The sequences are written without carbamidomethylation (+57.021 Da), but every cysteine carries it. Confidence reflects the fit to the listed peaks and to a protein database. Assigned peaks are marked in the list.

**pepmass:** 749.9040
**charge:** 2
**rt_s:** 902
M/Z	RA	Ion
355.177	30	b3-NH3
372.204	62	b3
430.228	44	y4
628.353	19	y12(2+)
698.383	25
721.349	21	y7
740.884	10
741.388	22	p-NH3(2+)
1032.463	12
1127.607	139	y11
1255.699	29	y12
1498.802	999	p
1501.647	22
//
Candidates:
1. WGKPPVIGAYPEGK, probable
Mods: none; Formula: C72H107N17O18; Monoisotopic mass: 1497.7980 Da; Mass error: -3.0 ppm; Intensity explained: 95%; Bonds covered: 4 of 13

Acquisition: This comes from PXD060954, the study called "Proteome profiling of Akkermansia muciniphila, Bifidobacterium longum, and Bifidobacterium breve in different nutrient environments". Species: Akkermansia muciniphila ATCC BAA-835. Conditions of this sample: strain: ATCC BAA-835; treatment: monoculture; medium: BHI base medium; material: cell pellet; time: 24 h. Peptides were generated by digestion with trypsin. Measurements were performed with timsTOF Pro as the instrument.